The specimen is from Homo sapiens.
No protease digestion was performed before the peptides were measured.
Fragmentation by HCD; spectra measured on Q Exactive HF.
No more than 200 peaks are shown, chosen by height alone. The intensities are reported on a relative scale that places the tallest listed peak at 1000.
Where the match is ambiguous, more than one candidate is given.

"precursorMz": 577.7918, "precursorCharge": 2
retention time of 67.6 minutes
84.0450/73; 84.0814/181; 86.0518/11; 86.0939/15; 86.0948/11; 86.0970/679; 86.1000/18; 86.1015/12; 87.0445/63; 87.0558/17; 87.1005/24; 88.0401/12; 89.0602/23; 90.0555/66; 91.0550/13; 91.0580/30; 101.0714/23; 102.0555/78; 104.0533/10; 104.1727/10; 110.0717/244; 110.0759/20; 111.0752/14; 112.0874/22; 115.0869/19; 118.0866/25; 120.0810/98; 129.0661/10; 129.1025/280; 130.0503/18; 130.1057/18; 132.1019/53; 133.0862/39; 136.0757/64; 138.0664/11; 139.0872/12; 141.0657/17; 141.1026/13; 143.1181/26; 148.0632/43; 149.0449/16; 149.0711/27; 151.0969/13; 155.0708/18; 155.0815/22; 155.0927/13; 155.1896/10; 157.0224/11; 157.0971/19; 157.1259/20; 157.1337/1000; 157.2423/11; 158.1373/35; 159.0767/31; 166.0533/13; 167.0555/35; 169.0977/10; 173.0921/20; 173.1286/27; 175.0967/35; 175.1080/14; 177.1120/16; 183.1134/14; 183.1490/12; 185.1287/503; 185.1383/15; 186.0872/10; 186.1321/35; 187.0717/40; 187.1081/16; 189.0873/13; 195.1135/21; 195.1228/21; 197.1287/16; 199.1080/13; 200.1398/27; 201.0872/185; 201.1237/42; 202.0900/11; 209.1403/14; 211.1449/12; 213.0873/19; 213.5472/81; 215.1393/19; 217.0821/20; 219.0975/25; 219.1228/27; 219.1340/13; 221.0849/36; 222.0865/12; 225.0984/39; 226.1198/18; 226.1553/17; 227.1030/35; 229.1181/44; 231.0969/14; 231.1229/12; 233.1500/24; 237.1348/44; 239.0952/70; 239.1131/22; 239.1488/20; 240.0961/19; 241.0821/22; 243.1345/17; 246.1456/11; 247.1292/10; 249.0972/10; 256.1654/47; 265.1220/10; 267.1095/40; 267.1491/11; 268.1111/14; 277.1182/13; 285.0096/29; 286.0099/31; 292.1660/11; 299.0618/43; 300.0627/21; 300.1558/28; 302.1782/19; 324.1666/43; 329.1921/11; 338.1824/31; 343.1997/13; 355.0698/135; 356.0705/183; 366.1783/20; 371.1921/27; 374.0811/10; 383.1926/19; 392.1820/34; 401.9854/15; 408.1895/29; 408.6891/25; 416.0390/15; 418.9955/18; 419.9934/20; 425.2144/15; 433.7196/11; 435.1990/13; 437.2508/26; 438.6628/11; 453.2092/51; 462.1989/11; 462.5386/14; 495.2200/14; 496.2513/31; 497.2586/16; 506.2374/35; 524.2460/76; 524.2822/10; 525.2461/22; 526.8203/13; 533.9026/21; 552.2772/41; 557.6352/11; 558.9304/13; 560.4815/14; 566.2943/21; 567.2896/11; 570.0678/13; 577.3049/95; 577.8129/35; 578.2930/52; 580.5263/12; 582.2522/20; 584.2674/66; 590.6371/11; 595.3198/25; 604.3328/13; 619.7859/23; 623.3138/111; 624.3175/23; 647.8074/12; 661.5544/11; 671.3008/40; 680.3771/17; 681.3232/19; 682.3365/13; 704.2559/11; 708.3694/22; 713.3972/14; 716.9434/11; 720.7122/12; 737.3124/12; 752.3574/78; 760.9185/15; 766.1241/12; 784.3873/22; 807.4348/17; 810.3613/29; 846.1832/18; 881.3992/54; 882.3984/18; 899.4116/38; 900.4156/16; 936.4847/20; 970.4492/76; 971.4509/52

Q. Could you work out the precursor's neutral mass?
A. The m/z less the proton mass (1.00728), all multiplied by 2, is 1153.569 Da.

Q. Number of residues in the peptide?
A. It has 11 residues.

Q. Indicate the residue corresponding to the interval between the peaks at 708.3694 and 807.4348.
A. For a gap of 99.0654, the match is valine (V), with residue mass 99.0684.

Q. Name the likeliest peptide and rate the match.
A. ALADLSHVEEA (99%)

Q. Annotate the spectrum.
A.
mz,ion
90.0555,y1
219.0975,y2
584.2674,y5
671.3008,y6
784.3873,y7
899.4116,y8
970.4492,y9
185.1287,b2
256.1654,b3
371.1921,b4
708.3694,b7
807.4348,b8
936.4847,b9
201.0872,y2-18
881.3992,y8-18
157.1337,a2
343.1997,a4
680.3771,a7
159.0767,int AD-28
173.1286,int LS-28
183.1134,int LS-18
187.0717,int AD
201.1237,int LS
209.1403,int HV-28
225.0984,int SH
229.1181,int DL
237.1348,int HV
300.1558,int LAD
324.1666,int SHV
338.1824,int LSH
366.1783,int HVE
437.2508,int LSHV
453.2092,int DLSH
495.2200,int HVEE
84.0450,immonium E-18
86.0970,immonium L/I
88.0401,immonium D
102.0555,immonium E
110.0717,immonium H
111.0752,immonium H isotope
158.1373,a2 isotope
186.1321,b2 isotope
202.0900,y2-18 isotope
882.3984,y8-18 isotope
900.4156,y8 isotope
971.4509,y9 isotope